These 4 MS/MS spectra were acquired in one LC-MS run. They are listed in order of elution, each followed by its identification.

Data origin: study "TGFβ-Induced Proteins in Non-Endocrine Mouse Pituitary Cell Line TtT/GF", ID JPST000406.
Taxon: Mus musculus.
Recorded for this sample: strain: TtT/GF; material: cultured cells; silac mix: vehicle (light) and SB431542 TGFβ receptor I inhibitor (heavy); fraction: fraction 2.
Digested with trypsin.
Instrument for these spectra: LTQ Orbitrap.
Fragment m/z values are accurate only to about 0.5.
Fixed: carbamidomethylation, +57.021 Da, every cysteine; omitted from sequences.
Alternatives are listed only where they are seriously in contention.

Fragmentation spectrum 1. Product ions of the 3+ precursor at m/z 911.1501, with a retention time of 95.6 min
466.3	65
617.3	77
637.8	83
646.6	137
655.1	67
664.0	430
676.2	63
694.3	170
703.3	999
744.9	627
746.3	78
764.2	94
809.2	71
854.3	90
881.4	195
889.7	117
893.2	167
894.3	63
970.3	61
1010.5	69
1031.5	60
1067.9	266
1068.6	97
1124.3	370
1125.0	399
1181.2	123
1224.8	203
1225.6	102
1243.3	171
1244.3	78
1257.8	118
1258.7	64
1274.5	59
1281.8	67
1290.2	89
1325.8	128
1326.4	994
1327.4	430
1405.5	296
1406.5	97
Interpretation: GIISILDEECLR[+6.0201]PGEATDLTFLEK[+6.0201]
Est. probability: 0.90
Competing matches: none
Precursor error: +3.5 ppm
Bonds covered: 9 of 23
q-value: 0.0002
Protein match: Unconventional myosin-Ic (Myo1c, Q9WTI7)
Assigned peaks: 703.3 = b_12²⁺; 1326.4 = y_12; 744.9 = y_13²⁺; 1327.4 = y_12 iso1; 664.0 = y_12²⁺; 1125.0 = y_19²⁺; 1405.5 = b_12; 1067.9 = y_18²⁺; 1224.8 = y_21²⁺; 881.4 = y_15²⁺; 1243.3 = b_11; 694.3 = b_7-H2O or b_12-H2O²⁺; 1181.2 = y_20²⁺; 1406.5 = b_12 iso1; 854.3 = y_7-NH3 or y_22³⁺; 1290.2 = b_23²⁺; 1244.3 = b_11 iso1; 1010.5 = y_17²⁺; 466.3 = b_5-H2O; 970.3 = b_9

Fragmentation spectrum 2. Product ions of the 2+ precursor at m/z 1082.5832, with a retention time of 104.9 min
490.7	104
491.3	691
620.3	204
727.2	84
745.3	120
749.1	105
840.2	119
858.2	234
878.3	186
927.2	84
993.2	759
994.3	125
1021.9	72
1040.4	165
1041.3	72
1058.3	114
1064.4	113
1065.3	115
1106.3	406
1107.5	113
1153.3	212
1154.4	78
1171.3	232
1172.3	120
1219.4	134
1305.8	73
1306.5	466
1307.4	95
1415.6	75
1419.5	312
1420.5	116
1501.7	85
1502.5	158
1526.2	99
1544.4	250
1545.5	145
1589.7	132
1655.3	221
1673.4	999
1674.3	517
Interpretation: MITSAAGIISLLDEEEPQLK[+6.0201]
Est. probability: 0.99
Competing matches: none
Precursor error: +3.6 ppm
Bonds covered: 10 of 19
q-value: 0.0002
Protein match: 26S proteasome non-ATPase regulatory subunit 1 (Psmd1, Q3TXS7)
Assigned peaks: 1673.4 = b_16; 993.2 = y_8; 491.3 = y_4; 1674.3 = b_16 iso1; 1306.5 = y_11; 1106.3 = y_9; 1419.5 = y_12; 1544.4 = b_15; 858.2 = b_9; 1171.3 = b_12; 1153.3 = b_12-H2O; 620.3 = y_5; 878.3 = y_7; 1040.4 = b_11-H2O; 1545.5 = b_15 iso1; 1219.4 = y_10; 1589.7 = y_14; 994.3 = y_8 iso1; 745.3 = b_8; 1172.3 = b_12 iso1; 840.2 = b_9-H2O; 1420.5 = y_12 iso1; 1058.3 = b_11; 1107.5 = y_9 iso1; 749.1 = y_6; 1307.4 = y_11 iso1; 927.2 = b_10-H2O; 727.2 = b_8-H2O; 1154.4 = b_12-H2O iso1; 1415.6 = b_14; 1041.3 = b_11-H2O iso1

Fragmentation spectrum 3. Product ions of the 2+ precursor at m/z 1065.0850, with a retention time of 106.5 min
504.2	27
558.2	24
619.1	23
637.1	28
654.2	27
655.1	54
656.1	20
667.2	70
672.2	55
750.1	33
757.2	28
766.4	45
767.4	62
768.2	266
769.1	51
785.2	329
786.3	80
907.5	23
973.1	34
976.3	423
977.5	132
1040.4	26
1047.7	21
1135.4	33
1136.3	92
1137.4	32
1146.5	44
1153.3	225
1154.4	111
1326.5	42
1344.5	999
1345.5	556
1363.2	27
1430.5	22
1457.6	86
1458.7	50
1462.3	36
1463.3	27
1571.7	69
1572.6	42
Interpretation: AIMELNLPTGIPIVYELDK
Est. probability: 0.99
Competing matches: none
Precursor error: +3.0 ppm
Bonds covered: 11 of 18
Protein match: Phosphoglycerate mutase 1 (Pgam1, Q9DBJ1)
Assigned peaks: 1344.5 = y_12; 1345.5 = y_12 iso1; 976.3 = y_8; 785.2 = b_7; 768.2 = b_7-NH3; 1153.3 = b_11; 977.5 = y_8 iso1; 1154.4 = b_11 iso1; 1136.3 = b_11-NH3; 1457.6 = y_13; 786.3 = b_7 iso1; 667.2 = y_5; 1571.7 = y_14; 672.2 = b_6; 655.1 = b_6-NH3; 769.1 = b_7-NH3 iso1; 1458.7 = y_13 iso1; 766.4 = y_6; 1146.5 = y_10; 1572.6 = y_14 iso1; 1326.5 = y_12-H2O; 973.1 = y_17²⁺; 1135.4 = b_11-H2O; 1137.4 = b_11-NH3 iso1; 757.2 = a_7; 654.2 = b_6-H2O; 504.2 = y_4; 1040.4 = b_10; 558.2 = b_5; 907.5 = y_16²⁺; 656.1 = b_6-NH3 iso1

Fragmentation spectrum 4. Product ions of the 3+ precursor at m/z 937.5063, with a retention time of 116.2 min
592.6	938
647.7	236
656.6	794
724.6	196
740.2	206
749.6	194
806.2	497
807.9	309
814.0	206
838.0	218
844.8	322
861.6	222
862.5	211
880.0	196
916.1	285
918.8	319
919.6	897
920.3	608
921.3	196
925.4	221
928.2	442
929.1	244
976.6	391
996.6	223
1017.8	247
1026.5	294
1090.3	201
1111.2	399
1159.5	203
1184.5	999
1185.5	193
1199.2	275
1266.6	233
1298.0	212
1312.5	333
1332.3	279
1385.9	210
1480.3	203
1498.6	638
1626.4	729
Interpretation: TISSSLAVVDLIDAIQPGCINYDLVK[+6.0201]
Est. probability: 0.90
Competing matches: none
Precursor error: +3.3 ppm
Bonds covered: 7 of 25
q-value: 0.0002
Protein match: Plastin-3 (Pls3, Q99K51)
Assigned peaks: 1184.5 = y_10; 592.6 = y_10²⁺; 919.6 = y_16²⁺; 656.6 = y_11²⁺; 1498.6 = b_15; 806.2 = y_14²⁺; 1111.2 = y_20²⁺; 976.6 = y_17²⁺; 1312.5 = y_11; 1026.5 = y_18²⁺; 814.0 = b_16²⁺; 1159.5 = y_21-NH3²⁺ or y_21-H2O²⁺; 749.6 = b_15²⁺; 1185.5 = y_10 iso1